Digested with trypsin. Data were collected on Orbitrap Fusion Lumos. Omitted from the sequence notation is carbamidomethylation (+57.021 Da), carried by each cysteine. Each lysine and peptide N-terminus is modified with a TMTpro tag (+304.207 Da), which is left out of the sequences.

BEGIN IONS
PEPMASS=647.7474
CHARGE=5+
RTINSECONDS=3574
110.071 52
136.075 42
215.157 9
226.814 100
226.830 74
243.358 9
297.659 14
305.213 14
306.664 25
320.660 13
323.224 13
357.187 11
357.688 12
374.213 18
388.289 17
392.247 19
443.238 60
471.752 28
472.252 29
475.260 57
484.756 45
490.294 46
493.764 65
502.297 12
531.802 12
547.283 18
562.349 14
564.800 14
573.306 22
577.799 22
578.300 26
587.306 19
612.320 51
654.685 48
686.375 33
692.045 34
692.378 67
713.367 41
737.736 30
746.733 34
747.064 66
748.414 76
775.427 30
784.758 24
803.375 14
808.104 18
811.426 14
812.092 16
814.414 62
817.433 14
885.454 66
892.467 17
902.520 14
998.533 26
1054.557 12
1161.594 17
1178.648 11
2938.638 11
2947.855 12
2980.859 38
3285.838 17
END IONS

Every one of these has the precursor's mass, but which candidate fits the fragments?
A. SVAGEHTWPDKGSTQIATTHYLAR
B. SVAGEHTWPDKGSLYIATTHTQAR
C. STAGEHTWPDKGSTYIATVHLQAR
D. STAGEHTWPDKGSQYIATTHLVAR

B fits best. The b and y ion matches total 5 for A, 16 for B, 2 for C and 1 for D.

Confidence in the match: near certain, 99%
Peak labels: 110.071 is H immonium | 136.075 is Y immonium | 297.659 is y_5-H2O++ | 305.213 is tag ion | 306.664 is y_5++ | 357.187 is y_6++ | 374.213 is y_3 | 392.247 is b_1 | 443.238 is b_6++ | 475.260 is y_4 | 484.756 is b_7-H2O++ | 493.764 is b_7++ | 562.349 is b_3 | 577.799 is b_8-H2O++ | 578.300 is b_8-H2O++ iso1 | 612.320 is y_5 | 692.045 is b_14+++ | 692.378 is b_14+++ iso1 | 713.367 is y_6 | 748.414 is b_5 | 814.414 is y_7 | 885.454 is y_8 | 902.520 is internal PDKGSL | 998.533 is y_9 | 1161.594 is y_10